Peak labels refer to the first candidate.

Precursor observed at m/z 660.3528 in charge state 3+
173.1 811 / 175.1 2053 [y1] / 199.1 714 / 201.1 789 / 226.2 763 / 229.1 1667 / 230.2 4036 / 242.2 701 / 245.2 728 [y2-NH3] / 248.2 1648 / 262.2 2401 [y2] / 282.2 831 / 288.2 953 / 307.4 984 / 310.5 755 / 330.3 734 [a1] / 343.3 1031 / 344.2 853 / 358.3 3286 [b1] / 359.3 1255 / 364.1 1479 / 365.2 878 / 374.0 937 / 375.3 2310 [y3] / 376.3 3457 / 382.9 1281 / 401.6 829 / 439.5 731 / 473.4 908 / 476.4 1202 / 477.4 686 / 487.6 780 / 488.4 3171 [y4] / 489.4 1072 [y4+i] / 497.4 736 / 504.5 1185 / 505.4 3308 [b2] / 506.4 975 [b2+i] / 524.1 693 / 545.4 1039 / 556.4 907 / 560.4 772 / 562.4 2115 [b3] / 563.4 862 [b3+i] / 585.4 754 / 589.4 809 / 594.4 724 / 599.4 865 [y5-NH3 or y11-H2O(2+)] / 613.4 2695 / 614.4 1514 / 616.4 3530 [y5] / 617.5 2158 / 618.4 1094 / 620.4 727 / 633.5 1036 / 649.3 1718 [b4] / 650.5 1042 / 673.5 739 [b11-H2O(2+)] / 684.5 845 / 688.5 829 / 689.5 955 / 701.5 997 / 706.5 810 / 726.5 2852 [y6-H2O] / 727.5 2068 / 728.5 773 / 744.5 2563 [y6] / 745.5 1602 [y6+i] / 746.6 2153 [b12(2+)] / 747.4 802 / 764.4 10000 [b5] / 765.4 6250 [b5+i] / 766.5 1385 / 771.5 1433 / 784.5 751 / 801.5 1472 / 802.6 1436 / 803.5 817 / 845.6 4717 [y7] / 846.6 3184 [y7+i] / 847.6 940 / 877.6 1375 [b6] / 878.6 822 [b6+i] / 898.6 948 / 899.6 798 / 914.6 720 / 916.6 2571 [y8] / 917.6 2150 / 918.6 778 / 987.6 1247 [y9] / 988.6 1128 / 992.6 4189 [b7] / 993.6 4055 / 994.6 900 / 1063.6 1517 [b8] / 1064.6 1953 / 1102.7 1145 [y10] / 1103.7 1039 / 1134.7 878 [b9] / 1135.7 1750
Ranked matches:
* [TMT6plex]-QFGSDLDAATQQLLSR: 99%
Calculated mass: 1978.0323 Da
Precursor mass error: +2.2 ppm
Bonds covered: 15 of 15
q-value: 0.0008
Neutral mass: 1978.037 Da
Order not shown by the fragments: none

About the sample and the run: Origin (species): Homo sapiens. Digestion: trypsin. Data were collected with HCD fragmentation on Orbitrap Fusion. MS2 resolution: low (0.5 m/z tolerance).